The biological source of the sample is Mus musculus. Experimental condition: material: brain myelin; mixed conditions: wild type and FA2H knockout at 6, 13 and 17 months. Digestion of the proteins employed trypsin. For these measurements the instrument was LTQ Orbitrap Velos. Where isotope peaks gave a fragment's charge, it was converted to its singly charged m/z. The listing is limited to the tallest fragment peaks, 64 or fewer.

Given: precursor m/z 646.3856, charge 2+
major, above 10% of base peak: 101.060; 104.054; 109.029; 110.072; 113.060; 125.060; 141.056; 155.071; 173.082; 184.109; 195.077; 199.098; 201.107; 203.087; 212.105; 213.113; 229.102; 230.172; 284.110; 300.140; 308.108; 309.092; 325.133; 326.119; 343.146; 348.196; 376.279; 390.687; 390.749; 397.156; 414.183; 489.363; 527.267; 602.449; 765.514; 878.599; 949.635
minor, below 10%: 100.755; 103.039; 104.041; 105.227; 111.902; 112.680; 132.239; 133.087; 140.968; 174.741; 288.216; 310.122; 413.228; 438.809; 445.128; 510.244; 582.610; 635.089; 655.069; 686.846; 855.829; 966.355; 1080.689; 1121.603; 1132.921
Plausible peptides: {"NPMALYILK(tmt)": "very high"}
Chemical formula: C58[13C]4H103N12[15N]O14S; Error: -0.5 ppm; Share of listed intensity explained: 64%; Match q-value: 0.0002
Labelled peaks: 765.514 y4, 489.363 y2, 376.279 y1, 602.449 y3, 326.119 b3-NH3, 343.146 b3, 949.635 y6, 414.183 b4, 212.105 b2, 300.140 int(PMA), 878.599 y5, 397.156 b4-NH3, 104.054 imm. M, 230.172 cleaved tag, 184.109 a2, 195.077 b2-NH3, 229.102 int(PM), 201.107 int(PM-CO), 527.267 b5, 348.196 int(ALY), 325.133 b3-H2O, 203.087 int(MA), 413.228 int(PMAL), 510.244 b5-NH3